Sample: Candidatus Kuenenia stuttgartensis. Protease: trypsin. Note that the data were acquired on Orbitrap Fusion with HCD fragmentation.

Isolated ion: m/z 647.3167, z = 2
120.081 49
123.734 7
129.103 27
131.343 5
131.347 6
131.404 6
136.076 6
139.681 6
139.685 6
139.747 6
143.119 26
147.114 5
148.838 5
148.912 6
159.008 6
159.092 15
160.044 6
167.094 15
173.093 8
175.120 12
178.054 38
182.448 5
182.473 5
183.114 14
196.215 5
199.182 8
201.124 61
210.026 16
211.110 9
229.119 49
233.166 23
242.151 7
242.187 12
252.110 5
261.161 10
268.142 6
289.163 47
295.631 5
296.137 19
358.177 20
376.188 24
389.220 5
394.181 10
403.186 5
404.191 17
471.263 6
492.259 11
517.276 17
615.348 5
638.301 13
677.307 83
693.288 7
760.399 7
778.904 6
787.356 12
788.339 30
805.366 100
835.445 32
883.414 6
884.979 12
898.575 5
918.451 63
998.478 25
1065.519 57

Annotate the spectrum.
F immonium at 120.08; y(1) at 175.12; a(2) at 201.12; b(2)-18 at 211.11; b(2) at 229.12; int(FL-28) at 233.17; int(LQ) at 242.15; int(FL) at 261.16; y(2) at 289.16; b(3)-18 at 358.18; b(3) at 376.19; int(FLQ) at 389.22; y(6)-18^2 at 394.18; y(6)^2 at 403.19; y(3) at 404.19; b(4)-18 at 471.26; y(4) at 517.28; y(5) at 677.31; y(6)-18 at 787.36; y(6)-17 at 788.34; y(6) at 805.37; y(7) at 918.45; y(8) at 1065.52

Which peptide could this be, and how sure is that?
EVFLQC[+57.0215]IDNR (firm)

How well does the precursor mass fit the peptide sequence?
Theoretical m/z 647.3164; mass error +0.4 ppm.

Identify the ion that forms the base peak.
The ion y(6) gives the peak at m/z 805.366; it corresponds to the last 6 residues (QCIDNR), charge 1+.

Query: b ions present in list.
b2 and b3.

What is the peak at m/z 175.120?
m/z: 175.120 | Ion: y(1) | Description: the last residue (R), charge 1+